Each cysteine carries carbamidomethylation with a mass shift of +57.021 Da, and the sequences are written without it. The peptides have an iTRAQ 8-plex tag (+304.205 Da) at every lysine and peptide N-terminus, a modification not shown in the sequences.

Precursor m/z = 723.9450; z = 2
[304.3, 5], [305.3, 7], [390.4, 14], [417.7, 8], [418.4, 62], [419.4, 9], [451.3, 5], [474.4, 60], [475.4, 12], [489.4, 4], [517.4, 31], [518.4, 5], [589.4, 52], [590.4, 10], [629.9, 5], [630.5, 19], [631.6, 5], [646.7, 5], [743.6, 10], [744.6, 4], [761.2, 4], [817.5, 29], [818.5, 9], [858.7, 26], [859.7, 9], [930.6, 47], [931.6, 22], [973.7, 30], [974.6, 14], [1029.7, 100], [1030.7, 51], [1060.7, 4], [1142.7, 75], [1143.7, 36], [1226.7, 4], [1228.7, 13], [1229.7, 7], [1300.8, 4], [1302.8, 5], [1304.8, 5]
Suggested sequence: IVLIDDSIVR
Reliability: high
Modified residues: only the fixed ones; Molecular formula: C58[13C]7H115N16[15N]O19; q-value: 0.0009; From protein: Amidophosphoribosyltransferase (Ppat, P35433); Protein positions: 385-394; Order taken from the database: I8-R10
Assigned peaks: 390.4 = a1; 418.4 = b1; 419.4 = b1 13C; 474.4 = y4; 475.4 = y4 13C; 489.4 = a2; 517.4 = b2; 518.4 = b2 13C; 589.4 = y5; 590.4 = y5 13C; 630.5 = b3; 631.6 = b3 13C; 743.6 = b4; 744.6 = b4 13C; 817.5 = y7; 818.5 = y7 13C; 858.7 = b5; 859.7 = b5 13C; 930.6 = y8; 931.6 = y8 13C; 973.7 = b6; 974.6 = b6 13C; 1029.7 = y9; 1030.7 = y9 13C; 1060.7 = b7

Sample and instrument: The biological source of the sample is Rattus rattus. The sample: material: INS-1E insulinoma cells; strain: INS-1E. The proteins had been digested by trypsin. The fragmentation method was CID, and the measurements were made on LTQ Orbitrap Velos. Fragments were measured at unit resolution, so match them within 0.5 m/z.